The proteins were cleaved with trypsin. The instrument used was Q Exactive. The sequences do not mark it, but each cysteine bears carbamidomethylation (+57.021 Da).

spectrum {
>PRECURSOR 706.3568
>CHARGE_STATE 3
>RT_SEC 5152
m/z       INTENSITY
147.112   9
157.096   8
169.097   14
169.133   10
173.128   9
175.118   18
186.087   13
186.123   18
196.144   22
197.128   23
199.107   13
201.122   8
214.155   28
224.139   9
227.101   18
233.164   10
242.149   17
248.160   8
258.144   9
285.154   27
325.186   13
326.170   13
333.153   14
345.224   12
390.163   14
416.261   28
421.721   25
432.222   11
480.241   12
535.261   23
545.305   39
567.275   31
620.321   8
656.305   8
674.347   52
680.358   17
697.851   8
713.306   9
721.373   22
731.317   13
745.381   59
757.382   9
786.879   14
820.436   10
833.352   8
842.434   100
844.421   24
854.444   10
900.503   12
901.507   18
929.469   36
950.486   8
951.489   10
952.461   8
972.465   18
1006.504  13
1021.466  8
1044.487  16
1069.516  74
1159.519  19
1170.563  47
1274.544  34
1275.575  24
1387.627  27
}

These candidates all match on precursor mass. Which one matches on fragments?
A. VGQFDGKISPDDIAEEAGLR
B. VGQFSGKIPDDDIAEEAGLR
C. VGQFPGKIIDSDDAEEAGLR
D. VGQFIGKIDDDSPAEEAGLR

(D)

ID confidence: secure, 99%
Assignments: 175.118 = y1, 345.224 = y3, 416.261 = y4, 674.347 = y6, 745.381 = y7, 842.434 = y8, 421.721 = y8²⁺, 929.469 = y9, 1044.487 = y10, 1159.519 = y11, 1274.544 = y12, 1387.627 = y13, 157.096 = b2, 285.154 = b3, 432.222 = b4, 545.305 = b5, 786.879 = b15²⁺, 972.465 = y18-NH3²⁺, 1170.563 = b11-H2O, 169.097 = internal-PA, 186.087 = internal-GQ, 186.123 = internal-GK, 242.149 = internal-AGL, 333.153 = internal-GQF